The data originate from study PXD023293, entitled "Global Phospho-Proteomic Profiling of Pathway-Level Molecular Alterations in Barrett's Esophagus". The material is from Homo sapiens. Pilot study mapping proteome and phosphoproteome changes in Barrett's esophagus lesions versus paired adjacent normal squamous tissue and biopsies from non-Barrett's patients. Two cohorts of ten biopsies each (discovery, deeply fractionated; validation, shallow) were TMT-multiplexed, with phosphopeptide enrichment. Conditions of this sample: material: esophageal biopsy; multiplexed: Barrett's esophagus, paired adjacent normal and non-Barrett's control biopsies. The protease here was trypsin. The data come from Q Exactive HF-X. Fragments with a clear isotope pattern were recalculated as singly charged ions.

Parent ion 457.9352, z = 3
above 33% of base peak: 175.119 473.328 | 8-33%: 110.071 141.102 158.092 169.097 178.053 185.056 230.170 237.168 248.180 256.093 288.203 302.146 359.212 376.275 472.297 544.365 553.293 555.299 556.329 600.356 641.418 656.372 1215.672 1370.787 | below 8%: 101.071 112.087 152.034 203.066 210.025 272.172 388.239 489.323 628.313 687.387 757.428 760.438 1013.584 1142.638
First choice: [TMT6plex]-EIQSLSGRPR (firm, 99%)
Chemical formula: C55[13C]4H103N18[15N]O18; Precursor mass error: +0.3 ppm; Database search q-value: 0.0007; Protein match: CREB-regulated transcription coactivator 3 (CRTC3, Q6UUV7); Protein positions: 233-242; Measured neutral mass: 1370.784 Da; Residues the ladder does not order: L5-R8
Matched peaks:
175.119: y1+ +R
272.172: y2+ +P
1013.584: y9+
359.212: b1+ +[TMT6plex]-E
472.297: b2+ +I
600.356: b3+ +Q
687.387: b4+ +S
158.092: y1-NH3+
555.299: y5-NH3+
101.071: imm(Q)
112.087: imm(R-NH3)
230.170: cleaved tag